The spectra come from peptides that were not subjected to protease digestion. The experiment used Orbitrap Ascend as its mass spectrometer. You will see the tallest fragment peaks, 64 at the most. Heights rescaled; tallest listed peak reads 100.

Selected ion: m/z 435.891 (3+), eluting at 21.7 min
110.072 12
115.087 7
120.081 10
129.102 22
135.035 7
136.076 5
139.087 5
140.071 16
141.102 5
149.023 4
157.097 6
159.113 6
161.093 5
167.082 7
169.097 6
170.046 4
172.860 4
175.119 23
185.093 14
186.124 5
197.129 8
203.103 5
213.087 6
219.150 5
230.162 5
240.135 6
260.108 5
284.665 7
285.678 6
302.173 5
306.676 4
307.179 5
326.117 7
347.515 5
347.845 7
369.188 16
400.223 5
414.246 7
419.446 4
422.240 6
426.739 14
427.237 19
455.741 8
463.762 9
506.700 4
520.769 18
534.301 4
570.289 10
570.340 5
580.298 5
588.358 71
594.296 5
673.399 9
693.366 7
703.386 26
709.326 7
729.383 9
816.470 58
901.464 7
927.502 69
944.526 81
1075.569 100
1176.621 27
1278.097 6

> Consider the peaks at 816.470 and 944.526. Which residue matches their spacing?
Gap 128.056: glutamine (Q), residue mass 128.059.

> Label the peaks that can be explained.
175.119  y1
230.162  y3++
588.358  y4
703.386  y5
816.470  y6
944.526  y7
1075.569  y8
1176.621  y9
285.678  y4-H2O++
400.223  y6-NH3++
927.502  y7-NH3
463.762  y7-H2O++
580.298  y9-NH3++
213.087  b2-H2O
203.103  a2
260.108  internal MQ
414.246  internal ERK

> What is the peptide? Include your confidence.
- ETMQIDERKR	firm, 99%

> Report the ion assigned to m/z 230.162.
The ion observed at m/z 230.162 is y3++. It represents the last 3 residues (RKR), charge 2+.